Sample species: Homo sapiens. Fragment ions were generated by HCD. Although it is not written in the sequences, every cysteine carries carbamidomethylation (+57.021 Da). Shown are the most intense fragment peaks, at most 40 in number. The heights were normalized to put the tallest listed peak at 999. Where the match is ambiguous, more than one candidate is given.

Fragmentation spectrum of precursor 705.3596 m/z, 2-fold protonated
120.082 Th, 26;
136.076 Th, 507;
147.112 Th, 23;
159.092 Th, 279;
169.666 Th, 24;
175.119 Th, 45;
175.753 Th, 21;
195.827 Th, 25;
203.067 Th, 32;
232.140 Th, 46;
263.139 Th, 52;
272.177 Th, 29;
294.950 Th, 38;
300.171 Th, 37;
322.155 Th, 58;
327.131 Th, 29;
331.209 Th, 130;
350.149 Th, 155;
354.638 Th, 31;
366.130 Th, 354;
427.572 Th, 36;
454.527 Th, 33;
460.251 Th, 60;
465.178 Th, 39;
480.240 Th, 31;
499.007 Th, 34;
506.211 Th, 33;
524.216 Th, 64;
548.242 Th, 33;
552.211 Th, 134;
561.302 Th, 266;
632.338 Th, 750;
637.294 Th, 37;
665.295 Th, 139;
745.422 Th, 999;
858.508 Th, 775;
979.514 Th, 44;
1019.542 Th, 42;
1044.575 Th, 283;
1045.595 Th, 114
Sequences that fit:
- SDYWLLATEVGR (prob. 99%)
Modifications: none
Molecular formula: C64H96N16O20
Share of listed intensity explained: 88%
Protein match: Transmembrane protein 182 (TMEM182, Q6ZP80)
Protein's organism: Homo sapiens
Annotated peaks: {"imm(Y)": 136.076, "imm(W)": 159.092, "y1": 175.119, "b2": 203.067, "y2": 232.140, "int WL-CO": 272.177, "int WL": 300.171, "int YW-CO": 322.155, "y3": 331.209, "int YW": 350.149, "b3": 366.130, "y4": 460.251, "int DYW": 465.178, "a4": 524.216, "b4": 552.211, "y5": 561.302, "y6": 632.338, "b5": 665.295, "y7": 745.422, "y8": 858.508, "y9": 1044.575}